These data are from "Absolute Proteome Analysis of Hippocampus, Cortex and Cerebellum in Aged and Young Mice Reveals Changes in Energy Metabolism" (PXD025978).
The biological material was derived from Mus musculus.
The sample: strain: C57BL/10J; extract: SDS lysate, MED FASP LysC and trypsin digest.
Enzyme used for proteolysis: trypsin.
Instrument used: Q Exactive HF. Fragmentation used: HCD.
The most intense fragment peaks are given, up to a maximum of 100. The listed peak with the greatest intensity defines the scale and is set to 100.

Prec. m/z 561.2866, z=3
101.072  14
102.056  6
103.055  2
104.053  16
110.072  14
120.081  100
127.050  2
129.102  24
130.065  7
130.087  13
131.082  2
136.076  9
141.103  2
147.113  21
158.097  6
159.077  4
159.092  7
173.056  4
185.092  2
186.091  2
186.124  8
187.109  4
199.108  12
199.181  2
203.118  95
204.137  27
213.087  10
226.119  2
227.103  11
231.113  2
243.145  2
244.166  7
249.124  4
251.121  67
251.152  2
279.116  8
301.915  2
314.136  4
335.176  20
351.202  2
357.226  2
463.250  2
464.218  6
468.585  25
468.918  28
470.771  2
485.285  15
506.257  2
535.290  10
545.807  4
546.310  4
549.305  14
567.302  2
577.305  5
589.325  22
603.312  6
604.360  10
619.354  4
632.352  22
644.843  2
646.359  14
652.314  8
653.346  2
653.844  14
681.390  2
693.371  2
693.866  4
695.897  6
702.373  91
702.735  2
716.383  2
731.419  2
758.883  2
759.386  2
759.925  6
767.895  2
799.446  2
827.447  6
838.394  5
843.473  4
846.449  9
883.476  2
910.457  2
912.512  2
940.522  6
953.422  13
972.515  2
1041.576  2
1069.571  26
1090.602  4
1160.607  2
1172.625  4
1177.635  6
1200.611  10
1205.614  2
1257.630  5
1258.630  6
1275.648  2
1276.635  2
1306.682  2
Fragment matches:
147.113	y(1)
204.137	y(2)
335.176	y(3)
464.218	y(4)
577.305	y(5)
1090.602	y(9)
545.807	y(9)(2+)
1177.635	y(10)
589.325	y(10)(2+)
1306.682	y(11)
653.844	y(11)(2+)
702.373	y(12)(2+)
468.585	y(12)(3+)
767.895	y(13)(2+)
279.116	b(2)
129.102	y(1)-H2O
130.087	y(1)-NH3
186.124	y(2)-H2O
187.109	y(2)-NH3
1160.607	y(10)-NH3
644.843	y(11)-H2O(2+)
693.371	y(12)-H2O(2+)
693.866	y(12)-NH3(2+)
758.883	y(13)-H2O(2+)
759.386	y(13)-NH3(2+)
1200.611	b(10)-H2O
251.121	a(2)
185.092	int SP
199.108	int PE-CO
227.103	int PE
314.136	int PES
102.056	immonium E
104.053	immonium M
120.081	immonium F
468.918	y(12)(3+) M+1
546.310	y(9)(2+) M+1
Likeliest peptide: FMPESPRFLLEMGK
Match confidence: 99%
Could also be: n/a
Molecular formula: C77H120N18O20S2
Calculated monoisotopic mass: 1680.8368 Da
Explained intensity: 57%
Cleavages seen: 10 of 13
Source protein: Synaptic vesicle glycoprotein 2B (Sv2b, Q8BG39)
Residues: 296-309
Taxon: Mus musculus
Order not fixed by the main ion series: P6-L9